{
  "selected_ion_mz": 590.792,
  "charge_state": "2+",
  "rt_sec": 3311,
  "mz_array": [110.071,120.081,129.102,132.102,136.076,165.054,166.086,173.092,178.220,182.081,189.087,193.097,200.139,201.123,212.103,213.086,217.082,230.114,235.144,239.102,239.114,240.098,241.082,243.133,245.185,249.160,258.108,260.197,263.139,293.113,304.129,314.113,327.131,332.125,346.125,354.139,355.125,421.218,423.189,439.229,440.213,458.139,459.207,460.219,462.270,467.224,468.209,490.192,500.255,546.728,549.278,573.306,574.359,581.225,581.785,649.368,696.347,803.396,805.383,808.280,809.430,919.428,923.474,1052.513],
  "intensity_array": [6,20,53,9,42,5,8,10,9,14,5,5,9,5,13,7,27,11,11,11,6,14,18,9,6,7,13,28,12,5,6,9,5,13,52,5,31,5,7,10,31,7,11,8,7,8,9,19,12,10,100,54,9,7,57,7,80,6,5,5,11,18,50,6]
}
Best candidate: QENIFPNRY, 99%
Calculated mass: 1179.5673 Da
Explained intensity: 48%
Bonds covered: 6 of 8
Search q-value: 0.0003
From protein: Mastermind-like protein 2 (MAML2, Q8IZL2)
Protein's organism: Homo sapiens
Precursor neutral mass: 1179.569 Da
Residues the ladder does not order: P6-R8
Fragment ions:
imm(F) 120.081
imm(Y) 136.076
y1 182.081
internal PN 212.103
a2 230.114
b2-H2O 240.098
b2-NH3 241.082
b2 258.108
b3-H2O 354.139
b3-NH3 355.125
b4-H2O 467.224
b4-NH3 468.209
b8(2+) 500.255
y4 549.278
p-H2O(2+) 581.785
y5 696.347
y6 809.430
y7 923.474
y8 1052.513

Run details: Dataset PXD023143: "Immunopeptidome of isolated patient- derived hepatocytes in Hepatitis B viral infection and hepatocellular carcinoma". The biological source of the sample is Homo sapiens. Enzyme: none (no digestion step). Instrument and fragmentation method: Orbitrap Fusion Lumos, HCD.